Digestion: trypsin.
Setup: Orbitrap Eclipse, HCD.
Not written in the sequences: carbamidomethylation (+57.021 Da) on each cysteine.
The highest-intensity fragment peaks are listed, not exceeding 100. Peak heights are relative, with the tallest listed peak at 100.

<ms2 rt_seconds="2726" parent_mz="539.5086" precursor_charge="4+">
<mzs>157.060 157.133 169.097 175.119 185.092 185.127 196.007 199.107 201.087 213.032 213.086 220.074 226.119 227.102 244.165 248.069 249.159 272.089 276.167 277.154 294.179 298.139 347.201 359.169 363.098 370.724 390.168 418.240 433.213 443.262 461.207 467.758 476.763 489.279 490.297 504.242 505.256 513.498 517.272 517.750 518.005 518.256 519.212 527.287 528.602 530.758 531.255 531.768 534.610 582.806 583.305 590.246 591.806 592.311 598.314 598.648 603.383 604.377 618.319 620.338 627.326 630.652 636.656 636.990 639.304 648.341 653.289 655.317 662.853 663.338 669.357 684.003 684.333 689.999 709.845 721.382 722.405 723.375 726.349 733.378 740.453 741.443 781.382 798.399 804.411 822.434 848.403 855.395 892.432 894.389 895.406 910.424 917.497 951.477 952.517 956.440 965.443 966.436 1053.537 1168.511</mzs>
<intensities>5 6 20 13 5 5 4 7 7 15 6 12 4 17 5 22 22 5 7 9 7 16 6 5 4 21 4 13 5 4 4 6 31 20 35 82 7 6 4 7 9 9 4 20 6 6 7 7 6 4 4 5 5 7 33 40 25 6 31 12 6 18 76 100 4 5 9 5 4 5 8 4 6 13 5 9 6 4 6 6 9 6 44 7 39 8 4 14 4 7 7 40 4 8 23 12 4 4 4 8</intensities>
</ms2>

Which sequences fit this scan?
SCDSRPQAAETPDHLTITR (99%)

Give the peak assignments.
y(17)^3 isotope 636.990, y(17)^3 636.656, y(16)^3 isotope 598.648, y(4) 490.297, y(16)^3 598.314, y(8)^2 476.763, y(11)-H2O^2 618.319, y(5) 603.383, y(8) 952.517, b(2) 248.069, y(6)^2 370.724, y(9)^2 527.287, y(1) 175.119, y(18)^3 689.999, a(2) 220.074, y(18)^4 isotope 518.005, y(18)^4 2nd isotope 518.256, y(18)^4 517.750, y(10)^2 isotope 592.311, y(2) 276.167, y(8)-H2O^2 467.758, y(11)^2 627.326, y(10)^2 591.806, int DSR 359.169, y(12)^2 662.853, b(3) 363.098, y(14)^3 517.272, y(10)-H2O^2 isotope 583.305, y(10)-H2O^2 582.806